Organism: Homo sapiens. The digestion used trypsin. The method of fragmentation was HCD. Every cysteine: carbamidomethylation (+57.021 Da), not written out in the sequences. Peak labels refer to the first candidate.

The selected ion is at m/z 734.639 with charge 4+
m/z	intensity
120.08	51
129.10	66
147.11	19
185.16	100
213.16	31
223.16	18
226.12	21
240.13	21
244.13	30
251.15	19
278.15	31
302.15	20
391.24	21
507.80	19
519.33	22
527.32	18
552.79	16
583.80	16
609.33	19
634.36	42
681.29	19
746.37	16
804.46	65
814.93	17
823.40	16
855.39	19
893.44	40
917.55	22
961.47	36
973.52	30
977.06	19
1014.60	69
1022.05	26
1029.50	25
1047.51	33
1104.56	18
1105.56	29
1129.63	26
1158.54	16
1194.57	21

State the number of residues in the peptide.
The peptide has 25 residues.

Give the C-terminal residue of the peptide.
Lysine, symbol K.

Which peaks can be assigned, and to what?
147.11 y1, 278.15 y2, 391.24 y3, 519.33 y4, 634.36 y5, 804.46 y7, 917.55 y8, 1014.60 y9, 507.80 y9^2, 1129.63 y10, 814.93 y14^2, 973.52 y17^2, 1022.05 y18^2, 213.16 b2, 746.37 b6, 893.44 b7, 1047.51 b9, 1194.57 b10, 961.47 b16^2, 129.10 y1-H2O, 1029.50 b9-H2O, 185.16 a2, 244.13 int KD, 302.15 int FPG, 120.08 immonium F

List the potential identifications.
VLM(+15.99)EKEFPGFLENQKDPLAVDKIMK (99%)